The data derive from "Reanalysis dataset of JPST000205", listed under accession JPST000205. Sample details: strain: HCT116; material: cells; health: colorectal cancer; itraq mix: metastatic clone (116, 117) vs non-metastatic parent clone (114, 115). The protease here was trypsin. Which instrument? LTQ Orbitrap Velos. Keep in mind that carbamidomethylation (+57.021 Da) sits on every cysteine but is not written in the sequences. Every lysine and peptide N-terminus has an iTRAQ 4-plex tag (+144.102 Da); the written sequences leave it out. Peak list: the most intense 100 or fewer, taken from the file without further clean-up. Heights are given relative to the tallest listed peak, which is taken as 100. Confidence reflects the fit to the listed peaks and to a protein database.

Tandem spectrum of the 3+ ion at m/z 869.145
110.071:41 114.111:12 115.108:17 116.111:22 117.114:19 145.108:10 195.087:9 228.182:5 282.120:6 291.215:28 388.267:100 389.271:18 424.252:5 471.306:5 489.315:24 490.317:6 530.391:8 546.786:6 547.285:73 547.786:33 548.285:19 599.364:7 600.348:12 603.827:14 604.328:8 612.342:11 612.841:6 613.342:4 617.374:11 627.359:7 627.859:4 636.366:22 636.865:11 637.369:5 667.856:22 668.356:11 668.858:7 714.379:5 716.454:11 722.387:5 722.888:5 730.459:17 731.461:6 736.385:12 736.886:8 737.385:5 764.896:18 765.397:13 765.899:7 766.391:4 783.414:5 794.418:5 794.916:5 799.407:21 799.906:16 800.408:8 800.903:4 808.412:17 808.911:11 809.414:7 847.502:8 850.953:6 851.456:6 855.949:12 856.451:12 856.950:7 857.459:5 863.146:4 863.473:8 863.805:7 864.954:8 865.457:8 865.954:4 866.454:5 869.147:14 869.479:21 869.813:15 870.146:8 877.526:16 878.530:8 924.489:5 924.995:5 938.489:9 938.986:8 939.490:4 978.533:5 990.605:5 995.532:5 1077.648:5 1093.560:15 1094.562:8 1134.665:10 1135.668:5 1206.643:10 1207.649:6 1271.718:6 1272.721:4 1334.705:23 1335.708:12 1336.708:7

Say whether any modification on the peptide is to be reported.
No reportable modification.

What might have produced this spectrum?
LKGEMMDLQHGSLFLQTPK (prob. 99%)

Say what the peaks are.
ion	m/z
immonium H	110.071
reporter	114.111
reporter	115.108
reporter	116.111
reporter	117.114
tag ion	145.108
int. HG	195.087
int. HGS	282.120
y1	291.215
y2	388.267
y2 isotope	389.271
b5²⁺	424.252
y3-H2O	471.306
y3	489.315
y3 isotope	490.317
b2	530.391
b7²⁺	547.285
b7²⁺ isotope	547.786
b7²⁺ 2nd isotope	548.285
y4-H2O	599.364
y4-NH3	600.348
b8²⁺	603.827
b8²⁺ isotope	604.328
y4	617.374
y10-H2O²⁺	627.359
y10-H2O²⁺ isotope	627.859
y10²⁺	636.366
y10²⁺ isotope	636.865
y10²⁺ 2nd isotope	637.369
b9²⁺	667.856
b9²⁺ isotope	668.356
b9²⁺ 2nd isotope	668.858
b4	716.454
y5	730.459
y5 isotope	731.461
b10²⁺	736.385
b10²⁺ isotope	736.886
b10²⁺ 2nd isotope	737.385
b11²⁺	764.896
b11²⁺ isotope	765.397
b11²⁺ 2nd isotope	765.899
y18³⁺	783.414
b12-H2O²⁺	799.407
b12-H2O²⁺ isotope	799.906
b12-H2O²⁺ 2nd isotope	800.408
b12-H2O²⁺ 3rd isotope	800.903
b12²⁺	808.412
b12²⁺ isotope	808.911
b12²⁺ 2nd isotope	809.414
b5	847.502
b13-H2O²⁺	855.949
b13-H2O²⁺ isotope	856.451
b13-H2O²⁺ 2nd isotope	856.950
b13-H2O²⁺ 3rd isotope	857.459
prec-H2O³⁺	863.146
prec-NH3³⁺	863.473
prec-NH3³⁺ isotope	863.805
b13²⁺	864.954
b13²⁺ isotope	865.457
b13²⁺ 2nd isotope	865.954
b13²⁺ 3rd isotope	866.454
prec³⁺	869.147
prec³⁺ isotope	869.479
prec³⁺ 2nd isotope	869.813
prec³⁺ 3rd isotope	870.146
y6	877.526
y6 isotope	878.530
b14²⁺	938.489
b14²⁺ isotope	938.986
b14²⁺ 2nd isotope	939.490
b6	978.533
y7	990.605
y8	1077.648
b7	1093.560
b7 isotope	1094.562
y9	1134.665
y9 isotope	1135.668
b8	1206.643
b8 isotope	1207.649
y10	1271.718
y10 isotope	1272.721
b9	1334.705
b9 isotope	1335.708
b9 2nd isotope	1336.708